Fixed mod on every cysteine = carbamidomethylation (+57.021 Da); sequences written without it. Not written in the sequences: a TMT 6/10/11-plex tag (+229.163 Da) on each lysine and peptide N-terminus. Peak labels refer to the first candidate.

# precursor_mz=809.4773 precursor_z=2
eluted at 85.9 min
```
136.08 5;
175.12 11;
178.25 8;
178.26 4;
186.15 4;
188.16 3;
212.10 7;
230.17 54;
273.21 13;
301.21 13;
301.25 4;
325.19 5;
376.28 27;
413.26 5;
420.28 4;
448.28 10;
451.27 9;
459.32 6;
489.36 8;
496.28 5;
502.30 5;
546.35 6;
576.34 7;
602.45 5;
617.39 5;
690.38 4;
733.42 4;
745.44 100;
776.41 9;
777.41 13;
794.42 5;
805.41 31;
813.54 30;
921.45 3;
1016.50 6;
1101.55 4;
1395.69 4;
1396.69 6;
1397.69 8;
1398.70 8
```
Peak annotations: [(230.17, "whole tag"), (805.41, "b5"), (813.54, "y5"), (376.28, "y1"), (777.41, "a5"), (273.21, "a1"), (301.21, "b1"), (448.28, "b2"), (489.36, "y2"), (576.34, "b3"), (1016.50, "b7"), (325.19, "int(PNL)"), (602.45, "y3"), (420.28, "a2"), (690.38, "b4")]
Best match: AFQNDPNLLK
Certainty: secure
PTMs: only the fixed ones
Molecular formula: C68[13C]8H122N16[15N]2O20
Explained intensity: 49%
Bonds covered: 8 of 9
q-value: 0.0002
Species: Desulfitobacterium hafniense
Observed mass: 1616.940 Da
Order taken from the database: P6-N7

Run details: The origin of the sample is Desulfitobacterium hafniense DCB-2. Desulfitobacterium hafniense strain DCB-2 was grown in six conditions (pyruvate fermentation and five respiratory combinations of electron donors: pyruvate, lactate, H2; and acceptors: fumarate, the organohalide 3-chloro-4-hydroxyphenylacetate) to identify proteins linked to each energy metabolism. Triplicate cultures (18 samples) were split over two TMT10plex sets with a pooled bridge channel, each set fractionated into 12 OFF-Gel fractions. Sample conditions: strain: DCB-2; material: cells; extract: OFF-Gel peptide fraction; fraction: 07. Enzymatic digestion was performed using trypsin. Measured on Orbitrap Fusion Lumos (HCD).